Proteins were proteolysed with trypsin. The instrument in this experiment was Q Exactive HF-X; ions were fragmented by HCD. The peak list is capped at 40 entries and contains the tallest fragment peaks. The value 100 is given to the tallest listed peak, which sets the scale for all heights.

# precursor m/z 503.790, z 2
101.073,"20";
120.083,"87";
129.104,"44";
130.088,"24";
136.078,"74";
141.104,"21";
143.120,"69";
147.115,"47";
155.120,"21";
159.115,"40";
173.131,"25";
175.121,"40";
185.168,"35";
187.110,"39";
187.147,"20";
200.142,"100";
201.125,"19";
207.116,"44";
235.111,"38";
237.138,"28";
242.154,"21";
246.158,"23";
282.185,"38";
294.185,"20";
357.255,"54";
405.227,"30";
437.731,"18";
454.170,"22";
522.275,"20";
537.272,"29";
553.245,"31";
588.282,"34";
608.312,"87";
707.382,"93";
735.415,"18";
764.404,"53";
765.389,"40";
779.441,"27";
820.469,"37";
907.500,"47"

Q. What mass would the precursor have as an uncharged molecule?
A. Applying (m/z − 1.00728) × 2 yields 1005.565 Da.

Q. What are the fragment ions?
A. 147.12 is y1, 294.19 is y2, 537.27 is y4, 608.31 is y5, 707.38 is y6, 820.47 is y7, 907.50 is y8, 187.11 is b2, 129.10 is y1-18, 130.09 is y1-17, 282.19 is b3-18, 159.12 is a2, 101.07 is Q immonium, 120.08 is F immonium

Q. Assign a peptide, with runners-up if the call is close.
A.
#1 VSIVADQFK	very strong

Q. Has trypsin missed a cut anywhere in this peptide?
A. None were missed.